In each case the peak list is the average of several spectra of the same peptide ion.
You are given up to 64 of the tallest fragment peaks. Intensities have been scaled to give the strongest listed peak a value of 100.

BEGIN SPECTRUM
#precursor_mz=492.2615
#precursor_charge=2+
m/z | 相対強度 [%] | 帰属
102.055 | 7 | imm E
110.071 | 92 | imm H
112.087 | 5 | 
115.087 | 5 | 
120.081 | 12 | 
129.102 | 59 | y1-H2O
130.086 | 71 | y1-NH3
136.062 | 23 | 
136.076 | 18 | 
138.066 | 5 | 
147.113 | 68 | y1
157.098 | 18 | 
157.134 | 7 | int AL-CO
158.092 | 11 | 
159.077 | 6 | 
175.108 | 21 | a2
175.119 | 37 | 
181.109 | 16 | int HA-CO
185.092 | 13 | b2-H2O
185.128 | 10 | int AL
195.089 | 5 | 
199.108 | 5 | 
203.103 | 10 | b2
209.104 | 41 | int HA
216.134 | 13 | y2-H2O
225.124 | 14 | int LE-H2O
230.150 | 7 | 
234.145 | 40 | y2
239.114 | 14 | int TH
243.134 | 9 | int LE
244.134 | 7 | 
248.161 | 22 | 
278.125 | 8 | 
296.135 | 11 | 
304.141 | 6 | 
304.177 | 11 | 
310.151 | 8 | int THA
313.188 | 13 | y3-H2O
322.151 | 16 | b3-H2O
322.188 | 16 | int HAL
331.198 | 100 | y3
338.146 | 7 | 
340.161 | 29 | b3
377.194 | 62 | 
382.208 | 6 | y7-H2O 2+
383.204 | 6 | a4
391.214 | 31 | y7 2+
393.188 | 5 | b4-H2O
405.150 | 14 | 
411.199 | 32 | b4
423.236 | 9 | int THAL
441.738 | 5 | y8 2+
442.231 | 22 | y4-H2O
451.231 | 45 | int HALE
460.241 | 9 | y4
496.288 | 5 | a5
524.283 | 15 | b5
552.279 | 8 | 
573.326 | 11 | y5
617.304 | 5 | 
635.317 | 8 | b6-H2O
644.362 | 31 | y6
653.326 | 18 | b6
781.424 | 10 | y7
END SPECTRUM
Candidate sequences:
1. TTHALEPSK | 99%
Modified residues: none
Elemental formula: C42H70N12O15
Protein match: Cytochrome bo(3) ubiquinol oxidase subunit 2 (cyoA, P0ABJ1)
Taxon: Escherichia coli
Residues whose order the peaks leave open: none

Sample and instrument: The sample under study is from Escherichia coli. Fragmentation type: HCD.